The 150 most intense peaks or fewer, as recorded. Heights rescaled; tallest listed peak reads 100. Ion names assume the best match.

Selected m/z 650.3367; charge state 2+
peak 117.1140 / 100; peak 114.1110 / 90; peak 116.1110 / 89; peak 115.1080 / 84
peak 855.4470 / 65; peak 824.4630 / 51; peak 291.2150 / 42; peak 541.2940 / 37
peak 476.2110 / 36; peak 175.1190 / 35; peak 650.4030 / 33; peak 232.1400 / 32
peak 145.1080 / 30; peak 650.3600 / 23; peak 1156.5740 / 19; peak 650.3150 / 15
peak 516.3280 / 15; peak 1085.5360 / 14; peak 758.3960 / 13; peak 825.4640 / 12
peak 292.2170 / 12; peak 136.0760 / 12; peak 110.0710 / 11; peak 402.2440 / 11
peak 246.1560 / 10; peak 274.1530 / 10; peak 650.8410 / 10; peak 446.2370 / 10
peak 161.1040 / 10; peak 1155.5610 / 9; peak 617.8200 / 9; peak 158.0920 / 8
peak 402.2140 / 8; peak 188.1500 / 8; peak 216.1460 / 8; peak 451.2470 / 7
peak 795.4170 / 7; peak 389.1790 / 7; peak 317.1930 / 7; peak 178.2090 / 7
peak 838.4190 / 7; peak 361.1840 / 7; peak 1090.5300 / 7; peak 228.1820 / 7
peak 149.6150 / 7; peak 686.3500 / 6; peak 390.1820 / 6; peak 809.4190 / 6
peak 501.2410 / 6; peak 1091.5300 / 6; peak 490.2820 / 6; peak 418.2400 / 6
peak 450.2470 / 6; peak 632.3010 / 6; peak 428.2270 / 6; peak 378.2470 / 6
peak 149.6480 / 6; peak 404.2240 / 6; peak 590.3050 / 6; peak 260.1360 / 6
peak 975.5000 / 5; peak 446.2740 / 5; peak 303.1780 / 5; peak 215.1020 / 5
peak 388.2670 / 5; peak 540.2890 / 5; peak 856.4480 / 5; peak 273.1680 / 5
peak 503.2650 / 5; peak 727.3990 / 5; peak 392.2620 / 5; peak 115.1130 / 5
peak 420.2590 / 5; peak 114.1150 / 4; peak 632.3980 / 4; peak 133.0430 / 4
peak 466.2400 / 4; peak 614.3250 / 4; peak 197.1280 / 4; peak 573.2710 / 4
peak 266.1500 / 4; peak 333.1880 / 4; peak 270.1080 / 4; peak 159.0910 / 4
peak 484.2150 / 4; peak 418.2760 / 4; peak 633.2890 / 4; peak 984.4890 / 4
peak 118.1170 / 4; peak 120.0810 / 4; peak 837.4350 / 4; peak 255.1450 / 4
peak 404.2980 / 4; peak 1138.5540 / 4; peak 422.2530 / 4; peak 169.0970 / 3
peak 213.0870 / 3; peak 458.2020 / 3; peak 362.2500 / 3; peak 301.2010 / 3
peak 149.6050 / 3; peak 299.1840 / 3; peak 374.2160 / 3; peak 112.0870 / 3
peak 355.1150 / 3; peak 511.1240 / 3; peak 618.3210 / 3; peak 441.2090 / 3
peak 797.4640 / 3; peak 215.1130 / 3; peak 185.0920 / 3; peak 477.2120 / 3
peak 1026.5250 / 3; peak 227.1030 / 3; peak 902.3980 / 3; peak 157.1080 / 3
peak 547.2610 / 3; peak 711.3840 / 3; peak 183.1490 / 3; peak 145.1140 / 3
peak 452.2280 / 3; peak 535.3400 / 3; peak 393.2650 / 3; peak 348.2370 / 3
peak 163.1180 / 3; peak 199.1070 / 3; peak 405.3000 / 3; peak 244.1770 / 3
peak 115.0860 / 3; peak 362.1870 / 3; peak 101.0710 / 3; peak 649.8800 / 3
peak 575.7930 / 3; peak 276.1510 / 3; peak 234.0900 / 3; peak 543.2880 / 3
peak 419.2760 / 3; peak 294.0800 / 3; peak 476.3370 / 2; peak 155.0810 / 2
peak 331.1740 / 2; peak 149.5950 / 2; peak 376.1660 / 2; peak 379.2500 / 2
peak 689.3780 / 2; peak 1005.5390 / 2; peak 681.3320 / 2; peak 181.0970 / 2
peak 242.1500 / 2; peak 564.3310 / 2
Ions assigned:
m/z 175.12: y1
m/z 232.14: y2
m/z 501.24: y5
m/z 614.33: y6
m/z 824.46: y8
m/z 1026.53: y10
m/z 274.15: b1
m/z 361.18: b2
m/z 476.21: b3
m/z 573.27: b4
m/z 686.35: b5
m/z 157.11: y1-18
m/z 158.09: y1-17
m/z 215.11: y2-17
m/z 484.22: y5-17
m/z 404.22: y8-17^2
m/z 458.20: b3-18
m/z 246.16: a1
m/z 333.19: a2
m/z 270.11: int(GPD)
m/z 112.09: imm(R-17)
m/z 145.11: whole tag
m/z 114.11: reporter ion
m/z 114.12: reporter ion
m/z 115.11: reporter ion
m/z 115.11: reporter ion
m/z 116.11: reporter ion
m/z 117.11: reporter ion
m/z 118.12: reporter ion iso1
m/z 362.19: b2 iso1
m/z 477.21: b3 iso1
m/z 825.46: y8 iso1
Rank 1: [iTRAQ4plex]-ESDPILGPDGR
Assignment confidence: 99%
Precursor mass error: +0.0 ppm
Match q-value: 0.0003
Observed mass: 1298.659 Da
Order not shown by the fragments: G7-D9

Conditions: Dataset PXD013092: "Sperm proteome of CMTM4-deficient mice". The sample was sourced from Mus musculus. Sample conditions: material: sperm; itraq mix: Cmtm4 knockout and wild type. Digestion protease: trypsin. Mass spectrometer used: Q Exactive.